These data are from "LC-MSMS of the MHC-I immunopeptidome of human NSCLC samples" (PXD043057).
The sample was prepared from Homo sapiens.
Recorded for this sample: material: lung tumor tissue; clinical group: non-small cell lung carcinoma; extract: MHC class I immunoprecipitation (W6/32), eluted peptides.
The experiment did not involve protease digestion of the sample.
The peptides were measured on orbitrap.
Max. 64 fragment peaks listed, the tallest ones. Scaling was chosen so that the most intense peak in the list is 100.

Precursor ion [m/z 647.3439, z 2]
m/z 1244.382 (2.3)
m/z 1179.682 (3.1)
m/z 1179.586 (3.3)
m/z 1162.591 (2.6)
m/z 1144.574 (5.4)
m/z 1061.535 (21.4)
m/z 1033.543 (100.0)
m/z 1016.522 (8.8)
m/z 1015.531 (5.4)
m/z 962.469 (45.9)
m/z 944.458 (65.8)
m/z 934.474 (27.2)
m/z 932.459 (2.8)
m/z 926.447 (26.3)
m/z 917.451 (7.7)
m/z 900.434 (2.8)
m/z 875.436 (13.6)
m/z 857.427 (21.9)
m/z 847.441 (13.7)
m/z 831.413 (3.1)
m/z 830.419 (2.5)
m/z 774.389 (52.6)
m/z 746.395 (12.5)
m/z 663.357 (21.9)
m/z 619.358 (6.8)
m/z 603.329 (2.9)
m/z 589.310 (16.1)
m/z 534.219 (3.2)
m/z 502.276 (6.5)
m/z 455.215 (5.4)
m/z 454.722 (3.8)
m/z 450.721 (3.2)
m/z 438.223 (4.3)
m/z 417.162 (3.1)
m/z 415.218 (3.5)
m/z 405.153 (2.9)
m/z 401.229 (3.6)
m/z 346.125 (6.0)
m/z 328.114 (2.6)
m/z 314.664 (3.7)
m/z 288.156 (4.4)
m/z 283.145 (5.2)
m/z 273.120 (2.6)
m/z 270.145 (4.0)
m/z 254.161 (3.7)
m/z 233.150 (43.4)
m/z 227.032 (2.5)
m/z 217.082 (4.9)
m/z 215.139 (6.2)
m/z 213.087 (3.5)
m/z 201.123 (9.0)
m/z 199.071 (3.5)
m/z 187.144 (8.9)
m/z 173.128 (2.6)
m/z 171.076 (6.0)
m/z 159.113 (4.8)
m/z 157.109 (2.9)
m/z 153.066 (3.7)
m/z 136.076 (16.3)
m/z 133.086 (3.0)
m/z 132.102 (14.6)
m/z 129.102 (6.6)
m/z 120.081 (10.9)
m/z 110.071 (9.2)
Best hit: RPFTSGQTSVTL
How sure: near certain
Runners-up: none in contention
Modifications: none; Molecular formula: C56H92N16O19; Theoretical neutral mass: 1292.6725 Da; Mass error: +0.6 ppm; Matched intensity: 71%; Bonds covered: 9 of 11; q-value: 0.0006; Species: Homo sapiens; Precursor neutral mass: 1292.673 Da; Order not shown by the fragments: R1-P2, G6-Q7
What each peak is: imm. F (120.081), y1 (132.102), int(VT-CO) (173.128), int(VT) (201.123), y2-H2O (215.139), y2 (233.150), b2 (254.161), int(TSV-H2O) (270.145), int(SGQ) (273.120), int(TSV) (288.156), b6-H2O^2+ (314.664), b3 (401.229), b8^2+ (438.223), b4 (502.276), b5 (589.310), a7 (746.395), b7 (774.389), a8 (847.441), b8-H2O (857.427), b8 (875.436), a9 (934.474), b9-H2O (944.458), b9 (962.469), a10 (1033.543), b10 (1061.535), b11-H2O (1144.574), b11 (1162.591)